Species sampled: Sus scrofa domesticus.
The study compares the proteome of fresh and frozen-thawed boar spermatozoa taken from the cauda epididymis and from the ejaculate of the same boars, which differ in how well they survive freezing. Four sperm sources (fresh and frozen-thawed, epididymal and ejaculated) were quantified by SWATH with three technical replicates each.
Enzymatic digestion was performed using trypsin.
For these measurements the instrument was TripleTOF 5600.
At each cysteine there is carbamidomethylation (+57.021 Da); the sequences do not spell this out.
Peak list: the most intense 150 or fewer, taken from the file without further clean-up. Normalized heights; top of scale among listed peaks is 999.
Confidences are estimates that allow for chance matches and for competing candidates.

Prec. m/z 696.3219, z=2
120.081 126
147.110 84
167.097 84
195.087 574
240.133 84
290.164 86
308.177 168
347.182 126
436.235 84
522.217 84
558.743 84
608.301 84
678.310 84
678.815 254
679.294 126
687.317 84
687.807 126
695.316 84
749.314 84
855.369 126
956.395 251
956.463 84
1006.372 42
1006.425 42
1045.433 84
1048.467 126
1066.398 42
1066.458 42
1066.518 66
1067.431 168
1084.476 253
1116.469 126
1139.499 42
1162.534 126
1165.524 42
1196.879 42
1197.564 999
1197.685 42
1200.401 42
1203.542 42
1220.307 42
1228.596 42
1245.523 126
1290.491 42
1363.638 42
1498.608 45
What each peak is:
y1	147.11
y5	608.30
y7	855.37
y8	956.40
y9	1084.48
y10	1197.56
b2	195.09
b3	308.18
b4	436.24
b9	1045.43
b10	1116.47
b10²⁺	558.74
b11	1245.52
y6-NH3	678.31
y9-H2O	1066.46
y9-NH3	1067.43
b3-H2O	290.16
b6-H2O	679.29
p-H2O²⁺	687.32
p-NH3²⁺	687.81
imm F	120.08
Possible peptides:
1. GHLQTCSFNAEK	firm
Mods: only the fixed ones | Chemical formula: C58H90N18O20S | Calculated mass: 1390.6299 Da | Observed mass: 1390.629 Da | Order not fixed by the main ion series: G1-H2, C6-S7, F8-N9